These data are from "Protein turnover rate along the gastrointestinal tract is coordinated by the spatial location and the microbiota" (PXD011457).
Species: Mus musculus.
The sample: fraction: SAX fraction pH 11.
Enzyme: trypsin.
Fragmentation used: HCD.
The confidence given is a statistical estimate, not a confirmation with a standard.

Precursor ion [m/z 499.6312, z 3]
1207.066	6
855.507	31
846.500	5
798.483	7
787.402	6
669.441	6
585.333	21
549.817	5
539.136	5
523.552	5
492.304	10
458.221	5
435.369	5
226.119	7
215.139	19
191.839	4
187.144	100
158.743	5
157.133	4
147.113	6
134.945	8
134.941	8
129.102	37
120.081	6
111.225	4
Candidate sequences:
1) TLLADKGEIRVGPK | 0.99
PTMs: none
Chemical formula: C66H117N19O20
Theoretical neutral mass: 1495.8722 Da
Precursor mass error: -0.3 ppm
Protein match: Metastasis-associated protein MTA3 (Mta3, Q924K8)
Species: Mus musculus
Fragment matches:
1207.066	6 = unassigned
855.507	31 = y(8)
846.500	5 = unassigned
798.483	7 = y(7)
787.402	6 = unassigned
669.441	6 = y(6)
585.333	21 = y(11)++
549.817	5 = y(10)++
539.136	5 = unassigned
523.552	5 = unassigned
492.304	10 = y(9)++
458.221	5 = unassigned
435.369	5 = unassigned
226.119	7 = unassigned
215.139	19 = b(2)
191.839	4 = unassigned
187.144	100 = a(2)
158.743	5 = unassigned
157.133	4 = unassigned
147.113	6 = y(1)
134.945	8 = unassigned
134.941	8 = unassigned
129.102	37 = y(1)-H2O
120.081	6 = unassigned
111.225	4 = unassigned